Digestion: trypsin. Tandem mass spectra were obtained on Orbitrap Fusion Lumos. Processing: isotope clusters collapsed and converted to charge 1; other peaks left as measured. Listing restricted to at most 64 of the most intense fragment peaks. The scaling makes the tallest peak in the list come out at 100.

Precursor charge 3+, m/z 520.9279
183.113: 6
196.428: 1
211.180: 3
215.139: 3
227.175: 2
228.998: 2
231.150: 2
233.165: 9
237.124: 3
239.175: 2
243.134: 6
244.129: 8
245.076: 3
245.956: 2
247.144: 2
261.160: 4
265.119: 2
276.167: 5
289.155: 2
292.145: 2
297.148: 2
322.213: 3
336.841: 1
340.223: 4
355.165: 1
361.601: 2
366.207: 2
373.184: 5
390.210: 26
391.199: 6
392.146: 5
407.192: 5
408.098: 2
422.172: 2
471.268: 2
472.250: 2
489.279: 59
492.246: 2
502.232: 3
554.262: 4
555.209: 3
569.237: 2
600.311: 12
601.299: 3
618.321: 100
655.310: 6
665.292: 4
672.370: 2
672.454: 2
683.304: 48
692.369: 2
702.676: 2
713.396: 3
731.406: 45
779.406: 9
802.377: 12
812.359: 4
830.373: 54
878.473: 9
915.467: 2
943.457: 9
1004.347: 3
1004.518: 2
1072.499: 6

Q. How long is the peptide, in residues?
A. 12 residues.

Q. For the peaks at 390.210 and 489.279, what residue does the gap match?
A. The step is 99.069; valine (V) has residue mass 99.068 and matches it.

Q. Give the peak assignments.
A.
618.321	y5
489.279	y4
830.373	b6
683.304	b5
731.406	y6
390.210	y3
802.377	a6
600.311	y5-H2O
878.473	y7
943.457	b7
233.165	internal FL-CO
244.129	b2
243.134	internal LE
655.310	a5
1072.499	b8
373.184	y3-NH3
392.146	internal DEF
276.167	y2
665.292	b5-H2O
261.160	internal FL
812.359	b6-H2O
215.139	internal LE-CO
555.209	internal DEFY
245.076	internal DE
601.299	y5-NH3
502.232	b4-H2O
713.396	y6-H2O
915.467	a7
472.250	y4-NH3
366.207	y6++
471.268	y4-H2O
355.165	b3-H2O

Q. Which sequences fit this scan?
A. {"KDEFYFLEVNTR": "99%"}

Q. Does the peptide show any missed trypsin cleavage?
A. Yes, 1; the enzyme did not cut after K1.

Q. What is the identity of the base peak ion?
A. m/z 618.321 is y5: the last 5 residues (EVNTR), charge 1+.

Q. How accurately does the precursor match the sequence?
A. Taking 520.9279 as the calculated m/z, the error equals -0.1 ppm.